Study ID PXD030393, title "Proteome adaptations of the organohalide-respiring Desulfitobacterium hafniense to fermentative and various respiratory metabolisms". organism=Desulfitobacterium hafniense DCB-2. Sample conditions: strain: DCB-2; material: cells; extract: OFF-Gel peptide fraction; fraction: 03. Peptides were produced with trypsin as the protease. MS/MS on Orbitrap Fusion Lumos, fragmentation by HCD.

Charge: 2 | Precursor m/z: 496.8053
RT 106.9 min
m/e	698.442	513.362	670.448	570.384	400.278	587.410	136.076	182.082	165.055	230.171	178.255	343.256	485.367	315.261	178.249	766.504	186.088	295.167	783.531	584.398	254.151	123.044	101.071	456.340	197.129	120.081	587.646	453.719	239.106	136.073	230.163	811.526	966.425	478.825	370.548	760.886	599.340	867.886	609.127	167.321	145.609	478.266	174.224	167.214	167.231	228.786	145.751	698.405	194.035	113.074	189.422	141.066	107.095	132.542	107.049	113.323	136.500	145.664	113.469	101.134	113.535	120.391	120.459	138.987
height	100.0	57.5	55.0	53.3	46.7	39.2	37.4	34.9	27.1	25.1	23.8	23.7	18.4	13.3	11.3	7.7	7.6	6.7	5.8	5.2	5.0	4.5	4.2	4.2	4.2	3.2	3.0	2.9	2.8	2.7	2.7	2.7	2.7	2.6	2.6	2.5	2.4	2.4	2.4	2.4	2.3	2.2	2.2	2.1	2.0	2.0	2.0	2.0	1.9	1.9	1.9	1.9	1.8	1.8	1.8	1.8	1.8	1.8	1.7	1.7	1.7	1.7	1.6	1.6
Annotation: [(698.44, "b_5"), (513.36, "b_3"), (670.45, "a_5"), (570.38, "b_4"), (400.28, "b_2"), (136.08, "imm. Y"), (182.08, "y_1"), (230.17, "intact tag"), (343.26, "b_1"), (485.37, "a_3"), (315.26, "a_1"), (186.09, "internal GQ"), (295.17, "y_2"), (783.53, "a_6"), (101.07, "imm. Q"), (811.53, "b_6")]
Rank 1: (+229.16)-LGLGQLY
Chance of being right: 0.98
Not ruled out: none in contention
Chemical formula: C44[13C]4H78N9[15N]O12 | Monoisotopic mass: 991.5905 Da | Precursor mass error: +5.6 ppm | Intensity explained: 70% | Backbone bonds with an ion: 6 of 6 | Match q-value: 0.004 | Protein match: Transcription-repair-coupling factor (mfd, B8FZB7) | Location: 938-944 | Peptide ends: one end was not made by the enzyme | Stretches of unproven order: none